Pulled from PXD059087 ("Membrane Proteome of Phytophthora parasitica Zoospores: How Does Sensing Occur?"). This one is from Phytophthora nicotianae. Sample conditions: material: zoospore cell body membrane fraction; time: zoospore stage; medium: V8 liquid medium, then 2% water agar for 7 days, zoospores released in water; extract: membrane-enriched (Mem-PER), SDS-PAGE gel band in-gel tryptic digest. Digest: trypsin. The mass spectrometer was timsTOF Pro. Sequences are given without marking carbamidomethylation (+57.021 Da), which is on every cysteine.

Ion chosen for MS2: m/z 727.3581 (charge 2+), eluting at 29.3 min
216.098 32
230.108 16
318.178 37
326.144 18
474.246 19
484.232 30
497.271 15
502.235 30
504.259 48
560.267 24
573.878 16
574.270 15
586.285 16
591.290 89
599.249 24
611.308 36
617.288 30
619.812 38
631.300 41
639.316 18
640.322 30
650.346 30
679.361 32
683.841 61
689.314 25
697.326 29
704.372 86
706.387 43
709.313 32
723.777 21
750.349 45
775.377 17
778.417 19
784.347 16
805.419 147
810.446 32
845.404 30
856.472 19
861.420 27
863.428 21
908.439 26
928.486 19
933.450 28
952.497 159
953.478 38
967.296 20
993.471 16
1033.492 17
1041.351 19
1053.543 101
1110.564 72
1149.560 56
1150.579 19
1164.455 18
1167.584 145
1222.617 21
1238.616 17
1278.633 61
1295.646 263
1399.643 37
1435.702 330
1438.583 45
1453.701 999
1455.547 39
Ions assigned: precursor = 1453.701; y14 = 1295.646; y9 = 952.497; y8 = 805.419; y12 = 1167.584; y10 = 1053.543; y6 = 591.290; y7 = 704.372; y11 = 1110.564; y15++ = 683.841; y14-NH3 = 1278.633; y12-H2O = 1149.560; y5 = 504.259; b9 = 750.349; y13++ = 619.812; y4 = 318.178; y13-NH3++ = 611.308; b3 = 216.098; b7 = 502.235; b10-H2O = 845.404; b10 = 863.428; y14-H2O++ = 639.316; b5-H2O = 326.144; y13 = 1238.616; y6-NH3 = 574.270
Putative peptide: SAGAGGTFTLSWGGGK
Match confidence: near certain, 99%
Formula: C64H96N18O21
Theoretical neutral mass: 1452.6997 Da
Mass error: +1.3 ppm
Matched intensity: 67%
Precursor neutral mass: 1452.702 Da